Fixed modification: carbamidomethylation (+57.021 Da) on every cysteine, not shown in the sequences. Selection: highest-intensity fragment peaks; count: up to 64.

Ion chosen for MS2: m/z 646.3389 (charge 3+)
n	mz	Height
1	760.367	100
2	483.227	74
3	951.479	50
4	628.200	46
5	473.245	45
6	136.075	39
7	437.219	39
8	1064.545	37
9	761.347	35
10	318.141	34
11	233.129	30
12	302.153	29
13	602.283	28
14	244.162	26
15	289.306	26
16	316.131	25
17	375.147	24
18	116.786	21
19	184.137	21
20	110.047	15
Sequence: IAQHDTWVLITGEPGSGR
Estimated probability: 0.85
Formula: C85H133N25O27
Mass error: +7.5 ppm
Share of listed intensity explained: 40%
Backbone bonds with an ion: 5 of 17
Neutral mass: 1935.995 Da
Residues the ladder does not order: I1-V8, T11-G12, P14-R18
Fragment annotation: 437.219 is y9++, 473.245 is y5+, 602.283 is y6+, 760.367 is y8+, 951.479 is b8+, 1064.545 is b9+

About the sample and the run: Trophosome proteins extracted, separated by SDS-PAGE, in-gel trypsin digested; LC-MS/MS on LTQ Orbitrap; Mascot search against host and symbiont databases, emPAI quantitation. The sample: organism: Paraescarpia echinospica with endosymbiont; material: trophosome; setting: deep-sea cold seep. Proteolysis: trypsin. The measurements were made on LTQ Orbitrap.